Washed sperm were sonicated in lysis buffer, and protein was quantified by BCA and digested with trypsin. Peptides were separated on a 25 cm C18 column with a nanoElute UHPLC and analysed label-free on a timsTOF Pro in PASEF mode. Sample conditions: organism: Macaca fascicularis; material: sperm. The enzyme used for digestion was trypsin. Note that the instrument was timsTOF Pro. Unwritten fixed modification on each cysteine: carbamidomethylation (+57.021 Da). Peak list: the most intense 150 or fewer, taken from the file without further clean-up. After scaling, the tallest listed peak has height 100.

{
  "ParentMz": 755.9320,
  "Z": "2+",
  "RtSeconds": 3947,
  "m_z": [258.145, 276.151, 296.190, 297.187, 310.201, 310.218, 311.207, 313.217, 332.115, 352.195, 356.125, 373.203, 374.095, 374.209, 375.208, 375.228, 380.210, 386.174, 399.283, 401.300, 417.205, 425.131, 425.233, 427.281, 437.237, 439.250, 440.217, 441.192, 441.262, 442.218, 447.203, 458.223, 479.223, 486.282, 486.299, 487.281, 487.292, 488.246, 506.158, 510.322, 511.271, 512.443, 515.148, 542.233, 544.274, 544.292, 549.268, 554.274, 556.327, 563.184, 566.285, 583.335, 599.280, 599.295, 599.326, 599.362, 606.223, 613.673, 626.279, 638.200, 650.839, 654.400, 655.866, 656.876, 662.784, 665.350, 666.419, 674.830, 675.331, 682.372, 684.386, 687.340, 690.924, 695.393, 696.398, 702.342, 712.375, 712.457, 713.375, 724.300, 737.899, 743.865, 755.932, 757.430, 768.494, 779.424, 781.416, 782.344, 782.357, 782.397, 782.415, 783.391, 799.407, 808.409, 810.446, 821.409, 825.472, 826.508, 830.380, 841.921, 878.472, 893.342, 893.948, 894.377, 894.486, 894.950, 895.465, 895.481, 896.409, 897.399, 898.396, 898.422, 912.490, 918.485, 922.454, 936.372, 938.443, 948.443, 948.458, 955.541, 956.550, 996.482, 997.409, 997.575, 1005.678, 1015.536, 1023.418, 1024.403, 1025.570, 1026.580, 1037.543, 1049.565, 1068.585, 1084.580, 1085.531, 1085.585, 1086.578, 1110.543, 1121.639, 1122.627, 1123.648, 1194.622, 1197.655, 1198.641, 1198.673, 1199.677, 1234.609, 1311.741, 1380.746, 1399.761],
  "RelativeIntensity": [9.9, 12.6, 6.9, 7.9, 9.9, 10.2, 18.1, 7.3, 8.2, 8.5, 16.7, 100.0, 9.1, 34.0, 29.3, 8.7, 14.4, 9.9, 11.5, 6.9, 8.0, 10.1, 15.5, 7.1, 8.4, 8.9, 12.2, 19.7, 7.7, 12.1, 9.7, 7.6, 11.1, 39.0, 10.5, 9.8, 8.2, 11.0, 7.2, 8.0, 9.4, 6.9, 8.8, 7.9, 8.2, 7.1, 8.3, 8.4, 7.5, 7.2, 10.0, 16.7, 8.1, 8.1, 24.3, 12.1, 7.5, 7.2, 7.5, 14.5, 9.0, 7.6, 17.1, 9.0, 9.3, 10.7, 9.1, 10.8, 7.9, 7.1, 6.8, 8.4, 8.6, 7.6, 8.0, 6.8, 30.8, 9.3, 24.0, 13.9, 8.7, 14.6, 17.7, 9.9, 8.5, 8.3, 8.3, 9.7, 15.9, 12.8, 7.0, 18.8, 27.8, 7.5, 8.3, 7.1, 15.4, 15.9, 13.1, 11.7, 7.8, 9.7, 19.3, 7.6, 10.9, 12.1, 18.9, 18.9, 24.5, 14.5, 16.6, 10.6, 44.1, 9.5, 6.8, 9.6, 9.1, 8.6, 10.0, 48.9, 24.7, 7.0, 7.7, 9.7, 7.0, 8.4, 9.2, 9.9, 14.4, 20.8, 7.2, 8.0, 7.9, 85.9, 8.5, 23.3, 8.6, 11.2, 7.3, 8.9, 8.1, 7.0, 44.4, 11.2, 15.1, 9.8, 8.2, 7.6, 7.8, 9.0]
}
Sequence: ISLLEENLLLPEK
Chance of being right: 99%
Modified residues: none
Theoretical neutral mass: 1509.8654 Da
Matched intensity: 36%
Cleavages seen: 10 of 12
Precursor neutral mass: 1509.849 Da
Residues whose order the peaks leave open: I1-S2, E12-K13
Fragment matches: 276.151 -> y2+, 373.203 -> y3+, 486.282 -> y4+, 599.362 -> y5+, 712.457 -> y6+, 826.508 -> y7+, 955.541 -> y8+, 1084.580 -> y9+, 1197.655 -> y10+, 599.326 -> y10++, 655.866 -> y11++, 427.281 -> b4+, 556.327 -> b5+, 799.407 -> b7+, 912.490 -> b8+, 1025.570 -> b9+, 258.145 -> y2-H2O+, 1380.746 -> y12-NH3+, 296.190 -> b3-H2O+, 782.397 -> b7-NH3+, 894.486 -> b8-H2O+, 895.481 -> b8-NH3+, 1121.639 -> b10-NH3+, 997.575 -> a9+, 755.932 -> precursor++, 374.209 -> y3+ isotope, 487.281 -> y4+ isotope, 956.550 -> y8+ isotope, 1085.585 -> y9+ isotope